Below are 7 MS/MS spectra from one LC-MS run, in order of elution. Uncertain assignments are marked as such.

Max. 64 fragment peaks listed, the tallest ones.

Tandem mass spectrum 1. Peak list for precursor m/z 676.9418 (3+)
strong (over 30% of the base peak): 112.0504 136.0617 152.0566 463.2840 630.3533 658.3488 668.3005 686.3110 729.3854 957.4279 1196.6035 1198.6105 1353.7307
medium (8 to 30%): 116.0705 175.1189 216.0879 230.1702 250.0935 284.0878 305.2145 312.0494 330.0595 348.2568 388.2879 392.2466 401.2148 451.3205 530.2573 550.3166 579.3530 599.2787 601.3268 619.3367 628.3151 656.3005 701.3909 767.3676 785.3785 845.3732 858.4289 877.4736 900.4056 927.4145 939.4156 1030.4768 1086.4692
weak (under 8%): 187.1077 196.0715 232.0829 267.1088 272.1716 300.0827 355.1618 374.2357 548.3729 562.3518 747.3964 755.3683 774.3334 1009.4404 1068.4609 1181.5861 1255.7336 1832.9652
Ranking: {"[TMTpro]-SASS[Phospho]GAEGDVSS[Phospho]EREP": "fairly high, 85%", "[TMTpro]-SASS[Phospho]GAEGDVS[Phospho]SEREP": "very low, 10%"}
Same sequence; the site is what is uncertain.
Measured neutral mass: 2027.804 Da; Order not shown by the fragments: S4-G5, E7-S12, R14-E15
Fragment matches, taking the likeliest candidate: 116.0705 (y1) | 401.2148 (y3) | 530.2573 (y4) | 392.2466 (b1) | 463.2840 (b2) | 550.3166 (b3) | 774.3334 (b5) | 845.3732 (b6) | 599.2787 (y5-H3PO4) | 686.3110 (y6-H3PO4) | 785.3785 (y7-H3PO4) | 900.4056 (y8-H3PO4) | 957.4279 (y9-H3PO4) | 1086.4692 (y10-H3PO4) | 619.3367 (b4-H3PO4) | 747.3964 (b6-H3PO4) | 305.2145 (cleaved tag)

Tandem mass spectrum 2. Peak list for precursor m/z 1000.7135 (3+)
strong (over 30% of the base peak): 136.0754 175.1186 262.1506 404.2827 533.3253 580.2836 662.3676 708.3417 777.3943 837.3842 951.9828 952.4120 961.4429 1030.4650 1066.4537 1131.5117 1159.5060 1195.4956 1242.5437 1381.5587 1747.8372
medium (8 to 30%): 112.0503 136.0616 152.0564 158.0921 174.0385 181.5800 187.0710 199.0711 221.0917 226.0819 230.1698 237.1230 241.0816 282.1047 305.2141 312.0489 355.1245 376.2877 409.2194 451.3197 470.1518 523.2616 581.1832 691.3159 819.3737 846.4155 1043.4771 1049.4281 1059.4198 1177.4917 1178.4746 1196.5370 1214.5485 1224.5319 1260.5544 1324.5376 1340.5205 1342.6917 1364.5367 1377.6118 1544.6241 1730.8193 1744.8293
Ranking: {"[TMTpro]-VEEDS[Phospho]DS[Phospho]ETYGEENDEQGNFSR": "medium, 65%", "[TMTpro]-VEEDS[Phospho]DSET[Phospho]YGEENDEQGNFSR": "very low, 30%"}
Same sequence; the site is what is uncertain.
Measured neutral mass: 2999.119 Da
Fragment matches, taking the likeliest candidate: 175.1186 (y1) | 262.1506 (y2) | 409.2194 (y3) | 523.2616 (y4) | 580.2836 (y5) | 708.3417 (y6) | 837.3842 (y7) | 952.4120 (y8) | 1066.4537 (y9) | 1195.4956 (y10) | 1324.5376 (y11) | 1381.5587 (y12) | 1544.6241 (y13) | 404.2827 (b1) | 533.3253 (b2) | 662.3676 (b3) | 777.3943 (b4) | 1059.4198 (b6) | 158.0921 (y1-NH3) | 691.3159 (y6-NH3) | 819.3737 (y7-H2O) | 1049.4281 (y9-NH3) | 1177.4917 (y10-H2O) | 1178.4746 (y10-NH3) | 1364.5367 (y12-NH3) | 846.4155 (b5-H3PO4) | 961.4429 (b6-H3PO4) | 376.2877 (a1) | 187.0710 (internal-GE) | 221.0917 (internal-YG) | 136.0754 (Imm-Y) | 305.2141 (cleaved tag)

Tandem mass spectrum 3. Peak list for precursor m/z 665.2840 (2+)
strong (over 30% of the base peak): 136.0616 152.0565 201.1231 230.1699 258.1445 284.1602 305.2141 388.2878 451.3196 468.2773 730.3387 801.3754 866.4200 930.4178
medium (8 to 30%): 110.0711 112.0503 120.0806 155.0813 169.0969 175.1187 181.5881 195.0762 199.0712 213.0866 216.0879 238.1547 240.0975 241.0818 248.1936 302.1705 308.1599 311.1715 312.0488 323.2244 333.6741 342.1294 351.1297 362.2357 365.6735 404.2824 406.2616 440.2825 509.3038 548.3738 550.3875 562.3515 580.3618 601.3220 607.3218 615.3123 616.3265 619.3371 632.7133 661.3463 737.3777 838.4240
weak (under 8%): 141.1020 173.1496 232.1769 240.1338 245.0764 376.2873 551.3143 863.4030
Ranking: {"[TMTpro]-YM[Oxidation]DAETS[Phospho]L": "fairly high, 90%", "[TMTpro]-YM[Oxidation]DAET[Phospho]SL": "very low, 5%"}
Same sequence; the site is what is uncertain.
Measured neutral mass: 1328.553 Da; Order not shown by the fragments: T6-L8
Fragment matches, taking the likeliest candidate: 468.2773 (b1) | 615.3123 (b2) | 730.3387 (b3) | 801.3754 (b4) | 930.4178 (b5) | 201.1231 (y2-H3PO4) | 302.1705 (y3-H3PO4) | 551.3143 (b2-CH4SO) | 737.3777 (b4-CH4SO) | 866.4200 (b5-CH4SO) | 440.2825 (a1) | 305.2141 (cleaved tag)

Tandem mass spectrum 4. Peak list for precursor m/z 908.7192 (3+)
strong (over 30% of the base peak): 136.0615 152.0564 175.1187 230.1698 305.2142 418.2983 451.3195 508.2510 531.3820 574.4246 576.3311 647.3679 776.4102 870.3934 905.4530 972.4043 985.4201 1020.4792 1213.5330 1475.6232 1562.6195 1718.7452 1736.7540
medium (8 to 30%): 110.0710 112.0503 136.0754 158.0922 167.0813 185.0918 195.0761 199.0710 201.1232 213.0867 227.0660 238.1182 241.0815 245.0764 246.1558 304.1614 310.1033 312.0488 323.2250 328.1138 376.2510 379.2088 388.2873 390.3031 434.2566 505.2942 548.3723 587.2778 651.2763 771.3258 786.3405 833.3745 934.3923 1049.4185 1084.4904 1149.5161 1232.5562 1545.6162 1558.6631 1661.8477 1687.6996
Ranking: {"[TMTpro]-AEAAEEDETVEVDVS[Phospho]DEEM[Oxidation]AR": "high, 99%"}
Measured neutral mass: 2723.136 Da; Order not shown by the fragments: T9-D16, E17-M19
Fragment matches: 175.1187 (y1) | 246.1558 (y2) | 651.2763 (y5) | 376.2510 (b1) | 505.2942 (b2) | 576.3311 (b3) | 647.3679 (b4) | 776.4102 (b5) | 905.4530 (b6) | 1020.4792 (b7) | 1149.5161 (b8) | 158.0922 (y1-NH3) | 587.2778 (y5-CH4SO) | 934.3923 (y8-H3PO4) | 1049.4185 (y9-H3PO4) | 1232.5562 (b9-H2O) | 305.2142 (cleaved tag)

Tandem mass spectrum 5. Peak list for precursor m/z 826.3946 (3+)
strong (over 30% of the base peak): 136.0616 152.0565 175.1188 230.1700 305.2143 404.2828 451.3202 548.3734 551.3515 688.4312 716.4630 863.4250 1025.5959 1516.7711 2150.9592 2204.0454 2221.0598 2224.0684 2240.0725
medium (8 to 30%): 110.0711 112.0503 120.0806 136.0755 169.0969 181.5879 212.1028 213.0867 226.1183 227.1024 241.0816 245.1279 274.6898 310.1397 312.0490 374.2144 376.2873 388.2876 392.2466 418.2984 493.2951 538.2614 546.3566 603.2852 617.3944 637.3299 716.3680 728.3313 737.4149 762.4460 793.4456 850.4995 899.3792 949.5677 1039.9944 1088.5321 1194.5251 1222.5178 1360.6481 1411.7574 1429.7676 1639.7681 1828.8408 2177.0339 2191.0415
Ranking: {"[TMTpro]-VFPNPESERSS[Phospho]PEVSFER": "medium, 65%", "[TMTpro]-VFPNPESERS[Phospho]SPEVSFER": "very low, 15%", "[TMTpro]-VFPNPES[Phospho]ERSSPEVSFER": "very low, 10%"}
Same sequence; the site is what is uncertain.
Measured neutral mass: 2476.162 Da
Fragment matches, taking the likeliest candidate: 175.1188 (y1) | 226.1183 (y3++) | 538.2614 (y4) | 637.3299 (y5) | 863.4250 (y7) | 404.2828 (b1) | 551.3515 (b2) | 762.4460 (b4) | 1828.8408 (y16-H3PO4) | 1516.7711 (b11-H3PO4) | 376.2873 (a1) | 120.0806 (Imm-F) | 305.2143 (cleaved tag)

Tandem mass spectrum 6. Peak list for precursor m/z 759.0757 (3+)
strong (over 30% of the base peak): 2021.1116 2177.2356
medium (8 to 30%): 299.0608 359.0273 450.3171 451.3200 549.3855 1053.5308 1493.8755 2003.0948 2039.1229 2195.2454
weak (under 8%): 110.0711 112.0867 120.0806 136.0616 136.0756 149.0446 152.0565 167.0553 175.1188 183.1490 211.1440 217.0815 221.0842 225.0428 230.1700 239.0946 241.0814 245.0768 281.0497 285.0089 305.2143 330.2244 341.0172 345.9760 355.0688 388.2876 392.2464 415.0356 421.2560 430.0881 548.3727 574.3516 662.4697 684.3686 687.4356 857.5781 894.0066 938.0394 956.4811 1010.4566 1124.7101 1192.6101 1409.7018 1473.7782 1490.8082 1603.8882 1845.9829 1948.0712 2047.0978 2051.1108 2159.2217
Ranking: {"[TMTpro]-SLS[Phospho]LPALRPSGAGPPVSER": "fairly high, 85%", "[TMTpro]-S[Phospho]LSLPALRPSGAGPPVSER": "very low, 5%"}
Same sequence; the site is what is uncertain.
Measured neutral mass: 2274.205 Da; Order not shown by the fragments: L2-S3, P5-R8, S10-G13, P14-E18
Fragment matches, taking the likeliest candidate: 175.1188 (y1) | 684.3686 (y6) | 956.4811 (y10) | 1053.5308 (y11) | 1490.8082 (y15) | 1603.8882 (y16) | 392.2464 (b1) | 1192.6101 (y12-NH3) | 1473.7782 (y15-NH3) | 574.3516 (b3-H3PO4) | 687.4356 (b4-H3PO4) | 1124.7101 (b8-H3PO4) | 1493.8755 (b13-H3PO4) | 112.0867 (Imm-R-NH3) | 305.2143 (cleaved tag)

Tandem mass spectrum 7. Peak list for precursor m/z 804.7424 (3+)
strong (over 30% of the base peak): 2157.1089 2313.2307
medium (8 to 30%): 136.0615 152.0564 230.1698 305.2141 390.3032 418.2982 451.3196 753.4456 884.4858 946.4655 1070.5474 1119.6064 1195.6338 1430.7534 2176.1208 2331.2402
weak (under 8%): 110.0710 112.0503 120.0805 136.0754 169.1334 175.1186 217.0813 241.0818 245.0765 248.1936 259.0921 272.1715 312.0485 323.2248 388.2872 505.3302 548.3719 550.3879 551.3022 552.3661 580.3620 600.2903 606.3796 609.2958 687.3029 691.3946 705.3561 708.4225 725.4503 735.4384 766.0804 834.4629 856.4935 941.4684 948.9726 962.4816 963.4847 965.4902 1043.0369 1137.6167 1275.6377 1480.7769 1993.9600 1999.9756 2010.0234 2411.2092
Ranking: {"[TMTpro]-LSTFMPVDERGS[Phospho]QEK[TMTpro]": "high, 99%"}
Measured neutral mass: 2411.205 Da; Order not shown by the fragments: P6-D8, E9-R10, G11-S12
Fragment matches: 451.3196 (y1) | 580.3620 (y2) | 708.4225 (y3) | 609.2958 (y7++) | 418.2982 (b1) | 505.3302 (b2) | 606.3796 (b3) | 753.4456 (b4) | 884.4858 (b5) | 1195.6338 (b8) | 1480.7769 (b10) | 691.3946 (y3-NH3) | 834.4629 (y5-H3PO4) | 1119.6064 (y7-H3PO4) | 600.2903 (y7-H2O++) | 1430.7534 (y10-H3PO4) | 948.9726 (y14-H3PO4++) | 735.4384 (b4-H2O) | 390.3032 (a1) | 725.4503 (a4) | 856.4935 (a5) | 120.0805 (Imm-F) | 305.2141 (cleaved tag)

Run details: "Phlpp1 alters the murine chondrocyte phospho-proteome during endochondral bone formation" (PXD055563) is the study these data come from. The biological material was derived from Mus musculus. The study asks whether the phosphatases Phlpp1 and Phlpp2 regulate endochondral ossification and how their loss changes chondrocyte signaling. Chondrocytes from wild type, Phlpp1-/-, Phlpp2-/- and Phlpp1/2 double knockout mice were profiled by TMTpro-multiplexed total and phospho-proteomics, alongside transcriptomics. Conditions of this sample: material: chondrocytes; extract: phosphopeptide enriched (Fe-NTA); fraction: 06. Digestion protease: trypsin. The instrument in this experiment was Orbitrap Fusion Lumos.